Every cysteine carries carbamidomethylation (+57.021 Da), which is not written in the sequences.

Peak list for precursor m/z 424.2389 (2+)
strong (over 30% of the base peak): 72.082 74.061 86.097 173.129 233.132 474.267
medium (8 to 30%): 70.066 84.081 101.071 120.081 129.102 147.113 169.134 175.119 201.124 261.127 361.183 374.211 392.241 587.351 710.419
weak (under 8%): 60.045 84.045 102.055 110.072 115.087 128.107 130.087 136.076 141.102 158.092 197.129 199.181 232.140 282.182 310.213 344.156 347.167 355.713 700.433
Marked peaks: 175.119 is y1 | 361.183 is y3 | 474.267 is y4 | 587.351 is y5 | 700.433 is y6 | 261.127 is b2 | 374.211 is b3 | 158.092 is y1-NH3 | 344.156 is y3-NH3 | 197.129 is b2-CH4SO | 310.213 is b3-CH4SO | 233.132 is a2 | 392.241 is prec-CH4SO^2 | 84.045 is immonium E-H2O | 86.097 is immonium L/I | 102.055 is immonium E
Candidate peptides:
1. M[Oxidation]LIIGER - very strong, 99%
Modified residues: oxidation on M1
Formula: C36H66N10O11S
Monoisotopic mass: 846.4633 Da
Error: -0.1 ppm
Intensity explained: 50%
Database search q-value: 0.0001
Measured neutral mass: 846.463 Da
Order taken from the database: G5-E6

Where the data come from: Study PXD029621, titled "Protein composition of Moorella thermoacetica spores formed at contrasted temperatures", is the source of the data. The sample was prepared from Moorella thermoacetica ATCC 39073. Experimental condition: strain: ATCC 39073; material: spores; treatment: sporulation at 55 °C; medium: meat liver agar; extract: total spore protein extract. Proteolytic enzyme: trypsin. MS/MS on Exactive Plus, fragmentation by HCD.